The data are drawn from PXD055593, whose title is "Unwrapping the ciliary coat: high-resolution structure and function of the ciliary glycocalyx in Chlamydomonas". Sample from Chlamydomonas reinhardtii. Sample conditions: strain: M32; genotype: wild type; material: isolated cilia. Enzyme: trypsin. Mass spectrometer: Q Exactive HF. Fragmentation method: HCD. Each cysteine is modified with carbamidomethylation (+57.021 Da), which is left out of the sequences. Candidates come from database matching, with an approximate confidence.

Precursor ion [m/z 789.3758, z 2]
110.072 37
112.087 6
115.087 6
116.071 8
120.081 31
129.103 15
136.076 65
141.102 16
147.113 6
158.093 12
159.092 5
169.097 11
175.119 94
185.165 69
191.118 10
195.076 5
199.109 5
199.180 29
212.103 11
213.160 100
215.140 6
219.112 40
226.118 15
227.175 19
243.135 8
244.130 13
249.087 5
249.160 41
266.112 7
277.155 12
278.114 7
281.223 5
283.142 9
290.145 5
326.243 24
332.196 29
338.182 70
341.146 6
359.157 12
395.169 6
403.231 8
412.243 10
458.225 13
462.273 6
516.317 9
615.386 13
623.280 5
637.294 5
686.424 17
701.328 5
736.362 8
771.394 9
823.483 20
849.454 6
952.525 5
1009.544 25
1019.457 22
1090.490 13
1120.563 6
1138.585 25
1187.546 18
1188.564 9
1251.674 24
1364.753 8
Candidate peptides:
1. LYNPAGGGFFTDYR - 99%
Theoretical neutral mass: 1576.7310 Da
Error: +3.8 ppm
Bond coverage: 7 of 13
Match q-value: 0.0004
Residues whose order the peaks leave open: L1-Y2, G6-F9, F10-D12
Fragment ions:
110.072 37 ?
112.087 6 imm(R-NH3)
115.087 6 ?
116.071 8 ?
120.081 31 imm(F)
129.103 15 ?
136.076 65 imm(Y)
141.102 16 ?
147.113 6 ?
158.093 12 y1-NH3+
159.092 5 ?
169.097 11 ?
175.119 94 y1+
185.165 69 ?
191.118 10 ?
195.076 5 ?
199.109 5 ?
199.180 29 ?
212.103 11 ?
213.160 100 ?
215.140 6 ?
219.112 40 ?
226.118 15 internal-PAG
227.175 19 ?
243.135 8 ?
244.130 13 ?
249.087 5 ?
249.160 41 a2+
266.112 7 ?
277.155 12 b2+
278.114 7 ?
281.223 5 ?
283.142 9 internal-NPA
290.145 5 ?
326.243 24 ?
332.196 29 ?
338.182 70 y2+
341.146 6 ?
359.157 12 ?
395.169 6 ?
403.231 8 ?
412.243 10 ?
458.225 13 ?
462.273 6 ?
516.317 9 ?
615.386 13 ?
623.280 5 ?
637.294 5 ?
686.424 17 ?
701.328 5 y5+
736.362 8 ?
771.394 9 ?
823.483 20 ?
849.454 6 ?
952.525 5 ?
1009.544 25 ?
1019.457 22 y9+
1090.490 13 y10+
1120.563 6 ?
1138.585 25 ?
1187.546 18 y11+
1188.564 9 ?
1251.674 24 ?
1364.753 8 ?
Likely interfering peptide: VLLLEGEHAVLLDR/2 at m/z 788.96, with 213.160 b2+; 290.145 y2+; 326.243 b3+; 403.231 y3+; 516.317 y4+; 615.386 y5+; 823.483 y7+; 952.525 y8+; 1009.544 y9+; 1138.585 y10+; 1251.674 y11+; 1364.753 y12+